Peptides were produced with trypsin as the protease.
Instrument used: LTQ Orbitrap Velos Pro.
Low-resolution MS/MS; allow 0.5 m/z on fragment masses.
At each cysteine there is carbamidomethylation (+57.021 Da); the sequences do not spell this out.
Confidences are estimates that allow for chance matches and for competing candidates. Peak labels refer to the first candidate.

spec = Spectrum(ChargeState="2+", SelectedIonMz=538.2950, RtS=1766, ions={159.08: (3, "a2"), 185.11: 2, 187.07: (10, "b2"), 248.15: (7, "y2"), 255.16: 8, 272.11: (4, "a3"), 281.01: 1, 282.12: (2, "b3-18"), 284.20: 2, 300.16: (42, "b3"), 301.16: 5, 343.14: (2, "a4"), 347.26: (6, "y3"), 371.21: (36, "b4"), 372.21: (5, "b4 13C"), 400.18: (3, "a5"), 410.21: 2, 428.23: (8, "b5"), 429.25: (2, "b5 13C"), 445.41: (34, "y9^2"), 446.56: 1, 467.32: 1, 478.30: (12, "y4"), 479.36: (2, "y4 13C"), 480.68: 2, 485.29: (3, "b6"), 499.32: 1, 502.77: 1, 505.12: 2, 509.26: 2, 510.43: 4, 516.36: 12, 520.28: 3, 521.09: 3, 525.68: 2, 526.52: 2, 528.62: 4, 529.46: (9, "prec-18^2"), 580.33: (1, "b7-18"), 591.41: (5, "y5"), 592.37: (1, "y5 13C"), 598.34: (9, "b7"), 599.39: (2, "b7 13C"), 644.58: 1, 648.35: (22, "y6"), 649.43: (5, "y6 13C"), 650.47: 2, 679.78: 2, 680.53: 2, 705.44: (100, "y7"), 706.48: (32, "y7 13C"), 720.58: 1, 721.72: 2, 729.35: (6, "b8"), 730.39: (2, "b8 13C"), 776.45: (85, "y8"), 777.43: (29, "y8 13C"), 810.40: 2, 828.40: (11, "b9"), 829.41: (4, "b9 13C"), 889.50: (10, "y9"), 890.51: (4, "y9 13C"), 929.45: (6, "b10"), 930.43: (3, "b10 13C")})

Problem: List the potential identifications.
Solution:
1) DALAGGLMVTK 99%

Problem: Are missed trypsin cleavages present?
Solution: Count: 0.

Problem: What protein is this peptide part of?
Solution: Transcriptional regulator MraZ (mraZ, P9WJN9), residues 24 to 34.

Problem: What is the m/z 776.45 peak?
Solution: m/z 776.45 corresponds to y8, i.e. the last 8 residues (AGGLMVTK), charge 1+.

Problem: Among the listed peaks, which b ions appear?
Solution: b2, b3, b4, b5, b6, b7, b8, b9 and b10.